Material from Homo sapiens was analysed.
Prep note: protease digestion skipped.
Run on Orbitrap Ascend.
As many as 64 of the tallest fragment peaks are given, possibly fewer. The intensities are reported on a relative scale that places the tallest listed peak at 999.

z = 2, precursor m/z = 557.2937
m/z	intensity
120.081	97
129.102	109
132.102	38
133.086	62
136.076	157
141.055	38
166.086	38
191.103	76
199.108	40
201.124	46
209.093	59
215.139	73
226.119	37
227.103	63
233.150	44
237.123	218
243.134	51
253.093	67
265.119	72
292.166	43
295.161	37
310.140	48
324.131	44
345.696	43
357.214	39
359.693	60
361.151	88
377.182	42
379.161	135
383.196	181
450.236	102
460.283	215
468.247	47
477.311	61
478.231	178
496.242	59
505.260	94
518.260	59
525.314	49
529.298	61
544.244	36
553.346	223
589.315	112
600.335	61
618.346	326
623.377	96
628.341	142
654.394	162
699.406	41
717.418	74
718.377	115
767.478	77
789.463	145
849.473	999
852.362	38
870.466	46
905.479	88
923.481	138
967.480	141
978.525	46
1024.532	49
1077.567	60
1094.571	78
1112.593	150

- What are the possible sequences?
  [Gln->pyro-Glu]-QPTSVLDKATA, probability 0.99

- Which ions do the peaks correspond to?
  y2 +TA 191.103
y5 +DKA 505.260
y6 +L 618.346
y7 +V 717.418
y9 +TS 905.479
b2 +[Gln->pyro-Glu]-QP 209.093
b3 +T 310.140
b5 +SV 496.242
b9 923.481
b10 +T 1024.532
y6-H2O 600.335
y7-H2O 699.406
b4-H2O 379.161
b5-H2O 478.231
a5 468.247
int. LDK 357.214

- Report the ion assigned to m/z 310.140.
  The m/z 310.140 peak is b3, meaning the first 3 residues (QPT), charge 1+.

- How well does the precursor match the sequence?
  Calculation gives m/z 557.2930, hence an error of +1.3 ppm.

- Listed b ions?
  b2, b3, b5, b9 and b10.